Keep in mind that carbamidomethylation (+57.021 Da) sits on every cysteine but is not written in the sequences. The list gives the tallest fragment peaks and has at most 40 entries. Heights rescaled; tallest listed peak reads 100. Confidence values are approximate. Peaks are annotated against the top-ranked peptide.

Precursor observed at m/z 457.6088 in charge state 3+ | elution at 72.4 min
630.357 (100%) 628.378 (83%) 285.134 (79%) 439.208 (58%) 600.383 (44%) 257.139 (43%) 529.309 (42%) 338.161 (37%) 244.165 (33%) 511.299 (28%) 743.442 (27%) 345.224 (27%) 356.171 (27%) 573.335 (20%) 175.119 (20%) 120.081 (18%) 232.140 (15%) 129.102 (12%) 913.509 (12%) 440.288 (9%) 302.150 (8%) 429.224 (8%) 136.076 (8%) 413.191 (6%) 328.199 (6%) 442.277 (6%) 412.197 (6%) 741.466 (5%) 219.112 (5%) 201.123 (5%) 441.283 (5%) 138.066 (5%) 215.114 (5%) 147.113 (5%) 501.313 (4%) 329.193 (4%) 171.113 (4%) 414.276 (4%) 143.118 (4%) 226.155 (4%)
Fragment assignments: 175.119 is y1 | 232.140 is y2 | 345.224 is y3 | 573.335 is y5 | 630.357 is y6 | 743.442 is y7 | 329.193 is b3 | 442.277 is b4 | 529.309 is b5 | 628.378 is b6 | 741.466 is b7 | 913.509 is b9 | 215.114 is y2-NH3 | 328.199 is y3-NH3 | 441.283 is y4-NH3 | 511.299 is b5-H2O | 501.313 is a5 | 600.383 is a6 | 143.118 is internal LG-CO | 171.113 is internal LG | 201.123 is internal LS
Peptide: RATLSVLGDILGR (99%)
Modifications: none | Calculated mass: 1369.8041 Da | Precursor mass error: +0.3 ppm | Bond coverage: 10 of 12 | Peptide ends: one end was not made by the enzyme | Order not shown by the fragments: R1-T3

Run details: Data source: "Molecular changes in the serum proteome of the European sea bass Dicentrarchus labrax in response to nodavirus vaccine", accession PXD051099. The biological source of the sample is Dicentrarchus labrax. The digestion used trypsin. Instrument: Orbitrap Exploris 480.